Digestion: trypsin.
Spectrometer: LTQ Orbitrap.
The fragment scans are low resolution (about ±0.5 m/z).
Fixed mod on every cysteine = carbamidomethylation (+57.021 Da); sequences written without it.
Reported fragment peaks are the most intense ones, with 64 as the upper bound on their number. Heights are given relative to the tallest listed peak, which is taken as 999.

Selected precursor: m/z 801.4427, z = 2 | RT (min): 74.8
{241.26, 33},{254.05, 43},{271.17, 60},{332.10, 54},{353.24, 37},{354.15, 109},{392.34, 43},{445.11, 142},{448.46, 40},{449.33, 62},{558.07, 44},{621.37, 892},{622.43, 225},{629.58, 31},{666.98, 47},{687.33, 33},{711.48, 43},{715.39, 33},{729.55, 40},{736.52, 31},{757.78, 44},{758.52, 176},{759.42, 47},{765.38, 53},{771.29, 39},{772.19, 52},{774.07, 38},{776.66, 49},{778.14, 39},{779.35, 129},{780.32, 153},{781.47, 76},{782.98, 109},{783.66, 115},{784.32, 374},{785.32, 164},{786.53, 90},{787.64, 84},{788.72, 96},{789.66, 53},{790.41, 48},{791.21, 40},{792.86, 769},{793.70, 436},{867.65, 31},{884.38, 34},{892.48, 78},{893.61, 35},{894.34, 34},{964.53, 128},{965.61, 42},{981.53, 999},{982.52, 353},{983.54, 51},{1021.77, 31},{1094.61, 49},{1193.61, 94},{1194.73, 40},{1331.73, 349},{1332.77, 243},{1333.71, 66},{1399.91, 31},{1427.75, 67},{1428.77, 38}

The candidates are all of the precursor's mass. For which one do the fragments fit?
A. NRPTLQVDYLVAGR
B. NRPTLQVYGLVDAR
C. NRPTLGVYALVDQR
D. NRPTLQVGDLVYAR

The peptide is NRPTLQVGDLVYAR (D).

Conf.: 99%
Fragment matches: 621.37 [y5], 736.52 [y6], 892.48 [y8], 1331.73 [y12], 271.17 [b2], 981.53 [b9], 1094.61 [b10], 1193.61 [b11], 1427.75 [b13], 254.05 [b2-NH3], 964.53 [b9-NH3], 792.86 [parent-H2O^2], 622.43 [y5 isotope], 893.61 [y8 isotope], 965.61 [b9-NH3 isotope], 982.52 [b9 isotope], 1194.73 [b11 isotope], 1332.77 [y12 isotope], 1428.77 [b13 isotope]